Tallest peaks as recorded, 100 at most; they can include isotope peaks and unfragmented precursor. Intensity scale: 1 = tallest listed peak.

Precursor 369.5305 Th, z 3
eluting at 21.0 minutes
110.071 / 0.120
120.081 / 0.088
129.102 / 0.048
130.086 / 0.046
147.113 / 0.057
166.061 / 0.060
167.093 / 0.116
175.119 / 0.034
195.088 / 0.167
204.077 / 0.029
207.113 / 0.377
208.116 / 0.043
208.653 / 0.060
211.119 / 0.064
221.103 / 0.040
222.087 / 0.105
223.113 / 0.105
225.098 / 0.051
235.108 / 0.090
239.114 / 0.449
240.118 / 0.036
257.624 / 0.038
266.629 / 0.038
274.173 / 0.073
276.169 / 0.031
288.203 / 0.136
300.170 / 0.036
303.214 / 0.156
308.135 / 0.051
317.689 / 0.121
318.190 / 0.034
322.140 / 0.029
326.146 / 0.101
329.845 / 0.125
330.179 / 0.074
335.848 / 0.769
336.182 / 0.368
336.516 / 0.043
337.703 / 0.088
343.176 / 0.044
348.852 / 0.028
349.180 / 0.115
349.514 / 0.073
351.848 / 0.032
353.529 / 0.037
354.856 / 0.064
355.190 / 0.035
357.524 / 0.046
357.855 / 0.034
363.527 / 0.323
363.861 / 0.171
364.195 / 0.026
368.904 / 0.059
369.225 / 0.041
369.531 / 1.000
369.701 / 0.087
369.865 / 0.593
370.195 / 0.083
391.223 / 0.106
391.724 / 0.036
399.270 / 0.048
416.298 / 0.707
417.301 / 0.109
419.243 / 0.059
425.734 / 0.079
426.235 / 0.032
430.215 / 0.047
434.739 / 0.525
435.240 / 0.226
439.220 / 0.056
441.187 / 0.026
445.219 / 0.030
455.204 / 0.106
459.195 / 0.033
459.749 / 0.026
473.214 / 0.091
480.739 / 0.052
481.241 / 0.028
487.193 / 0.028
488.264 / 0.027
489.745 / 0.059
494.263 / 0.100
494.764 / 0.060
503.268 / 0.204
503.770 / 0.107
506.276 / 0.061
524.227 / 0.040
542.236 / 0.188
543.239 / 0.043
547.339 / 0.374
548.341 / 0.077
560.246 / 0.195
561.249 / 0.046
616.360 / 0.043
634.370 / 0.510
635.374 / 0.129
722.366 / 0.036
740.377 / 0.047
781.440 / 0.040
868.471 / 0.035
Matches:
- THSFSMLRK [0.99]
Theoretical neutral mass: 1105.5702 Da | Precursor error: -0.5 ppm | Observed mass: 1105.570 Da | Order taken from the database: none
Fragment annotation:
ion	m/z
precursor^3+	369.531
y8^3+	335.848
y3	416.298
precursor^3+ 13C	369.865
y7^2+	434.739
y5	634.370
b2	239.114
internal SF-CO	207.113
y4	547.339
y8^3+ 13C	336.182
precursor-H2O^3+	363.527
y7^2+ 13C	435.240
y8^2+	503.268
b5	560.246
b5-H2O	542.236
precursor-H2O^3+ 13C	363.861
y2	303.214
y5 13C	635.374
y5^2+	317.689
imm. H	110.071
y3 13C	417.301
y8^2+ 13C	503.770
y6^2+	391.223
b4-H2O	455.204
b3	326.146
y8-H2O^2+	494.263
b4	473.214
internal SF	235.108
imm. F	120.081
precursor^3+ 13C2	370.195
y7-H2O^2+	425.734
y4 13C	548.341
y4^2+	274.173
a2	211.119
y8-H2O^2+ 13C	494.764
y3^2+	208.653
y1	147.113
b8^2+	480.739
internal HS	225.098
b3-H2O	308.135
y3-NH3	399.270
y1-H2O	129.102
b5 13C	561.249
y1-NH3	130.086
b5-H2O 13C	543.239
y5-H2O	616.360
internal SF-CO 13C	208.116
y8^3+ 13C2	336.516
y6	781.440
b2-H2O	221.103
y6^2+ 13C	391.724
b2 13C	240.118
y7	868.471
y5^2+ 13C	318.190
y7-H2O^2+ 13C	426.235
a4	445.219
internal SFS	322.140
b8^2+ 13C	481.241
internal SMLR	488.264
precursor-H2O^3+ 13C2	364.195

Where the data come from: The sample: run type: standard. Fragmentation technique: HCD. Origin: chemical peptide synthesis.